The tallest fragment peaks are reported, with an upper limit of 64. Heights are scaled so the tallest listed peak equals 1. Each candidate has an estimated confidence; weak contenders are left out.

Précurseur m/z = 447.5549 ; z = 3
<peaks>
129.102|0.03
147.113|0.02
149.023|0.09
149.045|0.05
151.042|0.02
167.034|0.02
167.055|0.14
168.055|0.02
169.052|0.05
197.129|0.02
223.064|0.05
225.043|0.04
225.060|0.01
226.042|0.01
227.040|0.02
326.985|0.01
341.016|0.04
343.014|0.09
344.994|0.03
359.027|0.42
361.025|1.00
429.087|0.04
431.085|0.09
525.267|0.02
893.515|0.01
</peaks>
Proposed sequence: QLNM[Oxidation]DKEFTAK
Probability correct: 30%
Assigned peaks:
<peaks>
129.102|0.03 [y1-H2O]
147.113|0.02 [y1]
149.023|0.09 [unassigned]
149.045|0.05 [unassigned]
151.042|0.02 [unassigned]
167.034|0.02 [unassigned]
167.055|0.14 [unassigned]
168.055|0.02 [unassigned]
169.052|0.05 [unassigned]
197.129|0.02 [unassigned]
223.064|0.05 [unassigned]
225.043|0.04 [unassigned]
225.060|0.01 [unassigned]
226.042|0.01 [unassigned]
227.040|0.02 [unassigned]
326.985|0.01 [unassigned]
341.016|0.04 [unassigned]
343.014|0.09 [unassigned]
344.994|0.03 [unassigned]
359.027|0.42 [unassigned]
361.025|1.00 [unassigned]
429.087|0.04 [unassigned]
431.085|0.09 [unassigned]
525.267|0.02 [unassigned]
893.515|0.01 [unassigned]
</peaks>

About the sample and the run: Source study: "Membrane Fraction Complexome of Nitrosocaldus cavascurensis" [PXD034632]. Sample organism: Candidatus Nitrosocaldus cavascurensis. Sample details: material: cell membrane fraction; medium: freshwater medium with 1 mM ammonium chloride and 1 mM pyruvate; setting: bioreactor batch culture at 68 °C, pH 7.0; extract: n-dodecyl-beta-D-maltoside solubilized membrane proteins, blue-native PAGE gel bands. Digestion of the proteins employed trypsin. Recorded on Q Exactive HF. Multiply charged fragments may be listed at their singly charged m/z, since the data were charge-deconvoluted.